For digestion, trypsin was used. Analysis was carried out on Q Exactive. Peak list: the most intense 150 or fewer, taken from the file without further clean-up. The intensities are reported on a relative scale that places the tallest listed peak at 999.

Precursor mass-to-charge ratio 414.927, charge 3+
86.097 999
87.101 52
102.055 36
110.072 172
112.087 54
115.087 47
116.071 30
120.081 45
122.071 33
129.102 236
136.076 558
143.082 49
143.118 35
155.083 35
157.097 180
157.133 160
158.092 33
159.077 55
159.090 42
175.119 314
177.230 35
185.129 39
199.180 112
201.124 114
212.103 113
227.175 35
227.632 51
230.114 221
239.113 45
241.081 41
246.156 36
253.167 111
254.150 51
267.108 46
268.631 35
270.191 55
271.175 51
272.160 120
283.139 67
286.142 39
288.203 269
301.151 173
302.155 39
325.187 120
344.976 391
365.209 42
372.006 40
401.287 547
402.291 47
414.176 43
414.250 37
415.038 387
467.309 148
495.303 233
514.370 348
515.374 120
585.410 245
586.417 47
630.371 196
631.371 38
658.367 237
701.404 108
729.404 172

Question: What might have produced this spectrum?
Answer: LRPGAYALLIR (0.99)

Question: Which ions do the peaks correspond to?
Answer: 86.097 (immonium L/I); 87.101 (immonium L/I iso1); 112.087 (immonium R-17); 136.076 (immonium Y); 155.083 (int. PG); 157.133 (int. AL-28); 158.092 (y1-17); 175.119 (y1); 185.129 (int. AL); 199.180 (int. LL-28); 227.175 (int. LL); 253.167 (b2-17); 270.191 (b2); 271.175 (y2-17); 288.203 (y2); 365.209 (b7(2+)); 401.287 (y3); 402.291 (y3 iso1); 467.309 (a5); 495.303 (b5); 514.370 (y4); 515.374 (y4 iso1); 585.410 (y5); 586.417 (y5 iso1); 630.371 (a6); 631.371 (a6 iso1); 658.367 (b6); 729.404 (b7)

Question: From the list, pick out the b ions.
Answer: b2, b5, b6 and b7.